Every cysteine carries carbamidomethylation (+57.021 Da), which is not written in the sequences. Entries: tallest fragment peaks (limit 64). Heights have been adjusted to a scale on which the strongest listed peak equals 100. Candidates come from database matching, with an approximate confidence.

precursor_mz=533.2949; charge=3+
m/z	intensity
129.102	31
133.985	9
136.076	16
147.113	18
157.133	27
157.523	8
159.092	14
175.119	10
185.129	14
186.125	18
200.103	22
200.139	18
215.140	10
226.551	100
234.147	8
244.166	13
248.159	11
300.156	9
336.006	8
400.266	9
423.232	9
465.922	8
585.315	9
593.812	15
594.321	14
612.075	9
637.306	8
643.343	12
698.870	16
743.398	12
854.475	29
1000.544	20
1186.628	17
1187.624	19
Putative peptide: IAQVWDDEKLRPK
Probability correct: 0.99
Mods: none; Chemical formula: C72H116N20O21; Theoretical neutral mass: 1596.8624 Da; Bond coverage: 7 of 12; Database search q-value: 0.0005; Source protein: Uncharacterized protein (FOMPIDRAFT_1032485, S8DSR7)
Ion assignments:
mz,ion
129.102,y1-H2O
147.113,y1
157.133,a2
159.092,W immonium
185.129,b2
244.166,y2
400.266,y3
593.812,y9²⁺
643.343,y10²⁺
698.870,y11-NH3²⁺
1000.544,y8
1186.628,y9
1187.624,y9 M+1

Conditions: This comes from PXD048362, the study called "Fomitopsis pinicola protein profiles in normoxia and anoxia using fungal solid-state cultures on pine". The sample under study is from Fomitopsis pinicola. The proteins were cleaved with trypsin. Recorded on Orbitrap Exploris 480.